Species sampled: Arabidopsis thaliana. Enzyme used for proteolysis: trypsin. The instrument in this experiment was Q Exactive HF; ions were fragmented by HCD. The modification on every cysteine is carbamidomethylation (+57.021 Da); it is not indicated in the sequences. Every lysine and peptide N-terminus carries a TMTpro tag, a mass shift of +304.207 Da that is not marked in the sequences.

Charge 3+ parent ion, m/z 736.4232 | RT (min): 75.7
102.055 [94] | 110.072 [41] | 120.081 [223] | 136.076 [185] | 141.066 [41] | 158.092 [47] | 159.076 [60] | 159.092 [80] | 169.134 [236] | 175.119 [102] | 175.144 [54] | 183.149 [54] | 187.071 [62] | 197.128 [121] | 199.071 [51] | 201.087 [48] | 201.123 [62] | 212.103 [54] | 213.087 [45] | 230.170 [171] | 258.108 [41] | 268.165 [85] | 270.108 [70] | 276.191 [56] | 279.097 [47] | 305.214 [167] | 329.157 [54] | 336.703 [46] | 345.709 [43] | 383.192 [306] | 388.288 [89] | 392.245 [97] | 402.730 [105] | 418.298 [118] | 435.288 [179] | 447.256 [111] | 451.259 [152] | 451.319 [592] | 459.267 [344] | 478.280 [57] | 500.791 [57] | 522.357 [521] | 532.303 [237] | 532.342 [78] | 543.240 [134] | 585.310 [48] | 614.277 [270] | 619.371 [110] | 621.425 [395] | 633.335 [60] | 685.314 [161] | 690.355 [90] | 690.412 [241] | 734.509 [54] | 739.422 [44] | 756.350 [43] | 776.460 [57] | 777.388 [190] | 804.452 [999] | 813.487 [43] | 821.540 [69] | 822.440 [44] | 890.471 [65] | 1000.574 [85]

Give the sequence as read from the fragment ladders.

At charge 3+, a precursor m/z of 736.4232 gives a neutral mass of 2206.248 Da.

y ions read from the C-terminal end; the starting point is water plus a proton (19.018):
y1 451.319: +432.301 = K(+304.21)
y2 522.357: +71.038 = A
y3 621.425: +99.068 = V
y4 734.509: +113.084 = L/I
y5 821.540: +87.031 = S
From the last y ion up to MH+: 1385.72 = an unresolved gap

b ladder, read from the N-terminal end, beginning with a proton (1.007):
b1 418.298: +417.291 = L/I with the terminal +304.21
b2 532.342: +114.044 = N
b3 619.371: +87.029 = S
b4 690.412: +71.041 = A
b5 804.452: +114.040 = N
b7 1000.574: +196.122 = a mass that would fit P + V

The complement of y 821.540 lies 386.15 from b 1000.574: an unresolved gap

Result: LNSAN[196.122 Da][386.15 Da]SLVAK, incomplete where a mass is shown. Each L may be isoleucine.

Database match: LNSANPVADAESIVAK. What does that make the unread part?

The gap of 196.122 is PV, calculated 196.121.
The gap of 386.15 is ADAE, calculated 386.144.
The peptide's calculated mass is 2206.245 Da.

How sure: 99%
Fragment assignments:
ion	m/z
imm E	102.06
int ADA	258.11
int PVA	268.17
intact tag	305.21
int PVAD	383.19
b1+	418.30
y1+	451.32
y2+	522.36
b2+	532.34
b3+	619.37
y3+	621.43
b4+	690.41
y4+	734.51
a5+	776.46
b5+	804.45
y5+	821.54
b7+	1000.57